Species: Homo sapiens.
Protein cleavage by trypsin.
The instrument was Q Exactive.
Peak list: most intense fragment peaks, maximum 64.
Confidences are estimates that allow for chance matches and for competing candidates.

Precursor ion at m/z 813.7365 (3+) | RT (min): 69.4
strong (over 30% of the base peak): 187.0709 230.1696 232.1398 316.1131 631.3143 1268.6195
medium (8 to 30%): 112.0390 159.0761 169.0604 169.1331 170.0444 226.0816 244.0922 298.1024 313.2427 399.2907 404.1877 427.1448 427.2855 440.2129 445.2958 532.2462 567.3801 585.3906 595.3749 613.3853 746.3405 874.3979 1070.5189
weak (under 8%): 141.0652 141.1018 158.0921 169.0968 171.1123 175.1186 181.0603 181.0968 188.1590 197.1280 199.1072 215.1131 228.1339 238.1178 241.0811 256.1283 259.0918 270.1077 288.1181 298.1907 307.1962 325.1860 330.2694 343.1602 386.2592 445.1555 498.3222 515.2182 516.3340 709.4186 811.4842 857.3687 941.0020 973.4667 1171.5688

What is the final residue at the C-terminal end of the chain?
Arginine, R.

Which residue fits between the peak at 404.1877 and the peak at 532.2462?
gap=128.0585; residue=glutamine (Q); residue mass=128.0586

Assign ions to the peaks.
int PA-CO	141.1018
y1-NH3	158.0921
a2	159.0761
b2-H2O	169.0604
int PA	169.0968
int PV-CO	169.1331
int PT-CO	171.1123
y1	175.1186
int PT-H2O	181.0968
b2	187.0709
int PV	197.1280
int PT	199.1072
y2-NH3	215.1131
int EN-H2O	226.0816
int VQ	228.1339
tag ion	230.1696
y2	232.1398
int PAS-H2O	238.1178
int EE-H2O	241.0811
int EN	244.0922
int PAS	256.1283
int EE	259.0918
a3	288.1181
b3-H2O	298.1024
b3	316.1131
int PVQ	325.1860
int VQD	343.1602
y4	404.1877
b4-H2O	427.1448
int SK(+229.16)-H2O	427.2855
int PVQD	440.2129
b4	445.1555
int SK(+229.16)	445.2958
int ASK(+229.16)-H2O	498.3222
y5-NH3	515.2182
int ASK(+229.16)	516.3340
y5	532.2462
int PASK(+229.16)	613.3853
y6	631.3143
y7	746.3405
int PASK(+229.16)PT	811.4842
y8-NH3	857.3687
y8	874.3979
y16²⁺	941.0020
y9	973.4667
y10	1070.5189
b9	1171.5688
b10	1268.6195

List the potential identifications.
* (+42.01)-SGEENPASK(+229.16)PTPVQDVQGDGR (confidence 0.99)